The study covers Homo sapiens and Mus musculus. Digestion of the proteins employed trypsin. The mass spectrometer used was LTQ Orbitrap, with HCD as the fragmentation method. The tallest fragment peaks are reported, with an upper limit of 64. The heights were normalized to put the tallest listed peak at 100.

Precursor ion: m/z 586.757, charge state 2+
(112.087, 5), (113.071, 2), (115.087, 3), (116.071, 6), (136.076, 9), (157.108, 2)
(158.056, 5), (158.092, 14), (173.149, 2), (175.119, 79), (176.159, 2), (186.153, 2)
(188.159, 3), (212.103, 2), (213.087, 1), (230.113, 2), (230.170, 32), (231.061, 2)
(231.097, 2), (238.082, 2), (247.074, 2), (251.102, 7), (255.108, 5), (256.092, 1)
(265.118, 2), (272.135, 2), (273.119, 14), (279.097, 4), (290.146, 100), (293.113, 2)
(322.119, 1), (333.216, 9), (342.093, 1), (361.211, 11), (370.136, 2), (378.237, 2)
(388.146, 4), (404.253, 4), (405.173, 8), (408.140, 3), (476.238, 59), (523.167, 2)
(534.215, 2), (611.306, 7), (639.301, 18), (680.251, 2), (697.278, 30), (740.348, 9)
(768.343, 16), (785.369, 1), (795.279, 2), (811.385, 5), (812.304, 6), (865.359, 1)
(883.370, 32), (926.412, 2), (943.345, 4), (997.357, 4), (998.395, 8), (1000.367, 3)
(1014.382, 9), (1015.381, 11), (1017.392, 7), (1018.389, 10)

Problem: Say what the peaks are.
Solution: 175.119 (y1 +R); 290.146 (y2 +D); 405.173 (y3 +D); 534.215 (y4 +E); 697.278 (y5 +Y); 812.304 (y6 +D); 361.211 (b1 +(tmt)-M); 476.238 (b2 +D); 639.301 (b3 +Y); 768.343 (b4 +E); 883.370 (b5 +D); 998.395 (b6 +D); 157.108 (y1-H2O); 158.092 (y1-NH3); 272.135 (y2-H2O); 273.119 (y2-NH3); 388.146 (y3-NH3); 680.251 (y5-NH3); 795.279 (y6-NH3); 865.359 (b5-H2O); 333.216 (a1); 611.306 (a3); 740.348 (a4); 231.061 (internal-DD); 251.102 (internal-DY-CO); 265.118 (internal-YE-CO); 279.097 (internal-DY); 293.113 (internal-YE); 408.140 (internal-DYE); 523.167 (internal-DYED); 112.087 (imm(R-NH3)); 136.076 (imm(Y)); 230.170 (intact tag)

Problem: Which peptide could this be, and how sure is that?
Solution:
- (tmt)-MDYEDDR (prob. 99%)

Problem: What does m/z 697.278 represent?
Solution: The peak at m/z 697.278 belongs to y5, i.e. the last 5 residues (YEDDR), charge 1+.

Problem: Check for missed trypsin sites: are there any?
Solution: Zero missed sites.